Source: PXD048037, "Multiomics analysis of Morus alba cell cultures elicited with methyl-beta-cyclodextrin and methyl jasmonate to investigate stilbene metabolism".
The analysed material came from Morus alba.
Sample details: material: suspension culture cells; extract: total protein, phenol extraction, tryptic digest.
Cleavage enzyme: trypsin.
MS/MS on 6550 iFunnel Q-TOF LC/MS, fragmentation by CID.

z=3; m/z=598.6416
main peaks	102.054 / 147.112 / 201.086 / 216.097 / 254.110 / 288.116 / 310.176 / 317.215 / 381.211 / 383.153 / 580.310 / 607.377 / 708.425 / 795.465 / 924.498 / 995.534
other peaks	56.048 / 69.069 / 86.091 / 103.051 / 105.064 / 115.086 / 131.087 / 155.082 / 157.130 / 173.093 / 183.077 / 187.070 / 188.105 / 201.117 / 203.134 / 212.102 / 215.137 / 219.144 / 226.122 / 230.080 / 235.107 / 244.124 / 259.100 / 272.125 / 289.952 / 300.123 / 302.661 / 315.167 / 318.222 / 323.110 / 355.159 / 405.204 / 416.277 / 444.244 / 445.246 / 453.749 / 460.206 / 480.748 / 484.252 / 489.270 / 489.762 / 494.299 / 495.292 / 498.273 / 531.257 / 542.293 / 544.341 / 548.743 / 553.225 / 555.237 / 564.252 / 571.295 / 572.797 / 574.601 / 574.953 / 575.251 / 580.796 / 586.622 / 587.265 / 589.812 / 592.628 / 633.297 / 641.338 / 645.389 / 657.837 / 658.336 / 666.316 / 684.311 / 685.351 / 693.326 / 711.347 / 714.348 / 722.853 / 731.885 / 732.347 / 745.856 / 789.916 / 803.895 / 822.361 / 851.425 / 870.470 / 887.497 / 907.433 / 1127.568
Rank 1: SQVFSTAADNQTQVGIK [0.99]
Formula: C76H124N22O28 | Calculated monoisotopic mass: 1792.8955 Da | Matched intensity: 19% | Backbone bonds with an ion: 9 of 16 | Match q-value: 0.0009 | Neutral mass: 1792.903 Da | Order not fixed by the main ion series: S1-Q2, F4-T6, A7-D9, N10-Q11, G15-I16
Peaks accounted for:
y1: 147.112
a2: 188.105
b2: 216.097
b3: 315.167
y3: 317.215
y4: 416.277
y8 2+: 444.244
b5-H2O: 531.257
y5: 544.341
y11 2+: 572.797
p-H2O 3+: 592.628
b6-NH3: 633.297
y6: 645.389
y13-H2O 2+: 657.837
y13-NH3 2+: 658.336
y15 2+: 789.916
y8-NH3: 870.470
y8: 887.497
b9: 907.433
y11-NH3: 1127.568